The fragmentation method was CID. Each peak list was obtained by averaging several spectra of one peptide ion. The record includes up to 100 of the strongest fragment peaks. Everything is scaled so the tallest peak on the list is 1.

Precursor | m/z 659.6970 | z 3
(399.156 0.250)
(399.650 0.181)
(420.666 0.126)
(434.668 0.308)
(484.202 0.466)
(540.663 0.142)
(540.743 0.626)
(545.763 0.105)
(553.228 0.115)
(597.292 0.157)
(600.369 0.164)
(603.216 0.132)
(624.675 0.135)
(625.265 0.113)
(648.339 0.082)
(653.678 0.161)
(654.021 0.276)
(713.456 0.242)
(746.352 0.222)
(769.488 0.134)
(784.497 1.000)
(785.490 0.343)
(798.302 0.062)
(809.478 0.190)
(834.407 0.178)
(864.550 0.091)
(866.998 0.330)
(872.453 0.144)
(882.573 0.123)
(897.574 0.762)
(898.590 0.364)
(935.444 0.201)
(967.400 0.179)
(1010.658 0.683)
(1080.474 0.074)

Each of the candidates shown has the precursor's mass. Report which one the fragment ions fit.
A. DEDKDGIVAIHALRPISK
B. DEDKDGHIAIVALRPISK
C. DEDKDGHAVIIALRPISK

C.

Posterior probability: 99%
Fragment assignments: b7^2+ (399.156), b8^2+ (434.668), b9^2+ (484.202), b10^2+ (540.743), b11^2+ (597.292), y5 (600.369), b5 (603.216), precursor-H2O^3+ (653.678), precursor-NH3^3+ (654.021), y6 (713.456), y7 (784.497), y7 isotope (785.490), y15^2+ (809.478), y16^2+ (866.998), b16^2+ (872.453), y8 (897.574), y8 isotope (898.590), b9 (967.400), y9 (1010.658), b10 (1080.474)